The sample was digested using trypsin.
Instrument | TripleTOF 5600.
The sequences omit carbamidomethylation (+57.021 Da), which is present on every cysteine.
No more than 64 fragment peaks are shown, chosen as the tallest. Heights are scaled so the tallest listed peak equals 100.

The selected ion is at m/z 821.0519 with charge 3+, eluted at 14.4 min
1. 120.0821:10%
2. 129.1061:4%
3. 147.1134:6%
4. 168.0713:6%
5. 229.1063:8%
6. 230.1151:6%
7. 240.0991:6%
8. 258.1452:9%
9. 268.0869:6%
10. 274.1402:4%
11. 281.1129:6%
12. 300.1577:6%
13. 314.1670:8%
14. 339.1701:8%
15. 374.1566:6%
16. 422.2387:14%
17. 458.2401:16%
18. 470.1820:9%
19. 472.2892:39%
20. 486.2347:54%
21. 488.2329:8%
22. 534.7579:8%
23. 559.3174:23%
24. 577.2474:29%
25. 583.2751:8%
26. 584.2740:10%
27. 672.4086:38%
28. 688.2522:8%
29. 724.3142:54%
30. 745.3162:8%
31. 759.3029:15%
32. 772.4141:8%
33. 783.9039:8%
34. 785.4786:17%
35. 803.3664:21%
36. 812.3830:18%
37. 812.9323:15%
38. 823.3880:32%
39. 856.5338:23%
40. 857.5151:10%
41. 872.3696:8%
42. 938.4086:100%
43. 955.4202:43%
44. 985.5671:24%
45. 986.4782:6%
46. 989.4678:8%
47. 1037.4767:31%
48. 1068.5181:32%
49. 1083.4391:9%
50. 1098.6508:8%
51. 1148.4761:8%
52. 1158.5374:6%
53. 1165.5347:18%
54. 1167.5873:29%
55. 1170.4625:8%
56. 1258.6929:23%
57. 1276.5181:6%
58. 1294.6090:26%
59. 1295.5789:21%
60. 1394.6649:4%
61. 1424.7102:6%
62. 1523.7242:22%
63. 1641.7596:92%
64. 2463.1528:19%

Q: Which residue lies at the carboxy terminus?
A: K, lysine.

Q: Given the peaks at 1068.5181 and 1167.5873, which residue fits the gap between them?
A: Difference 99.0692, in line with valine (V) (residue mass 99.0684).

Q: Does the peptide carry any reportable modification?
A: Reportable modification: yes; oxidation on M1.

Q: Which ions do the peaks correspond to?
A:
m/z 120.0821: Imm-F
m/z 147.1134: y1
m/z 258.1452: y2-H2O
m/z 300.1577: int. GEL
m/z 422.2387: b5-CH4SO
m/z 458.2401: a5
m/z 486.2347: b5
m/z 577.2474: y5
m/z 583.2751: y10++
m/z 724.3142: y6
m/z 823.3880: y7
m/z 938.4086: y8
m/z 955.4202: b10
m/z 1037.4767: y9
m/z 1068.5181: b11
m/z 1165.5347: y10
m/z 1167.5873: b12
m/z 1523.7242: b15

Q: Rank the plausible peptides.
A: M[+15.9949]GPAIPDAGELVEQVDVFDDAEK
Probability: 99%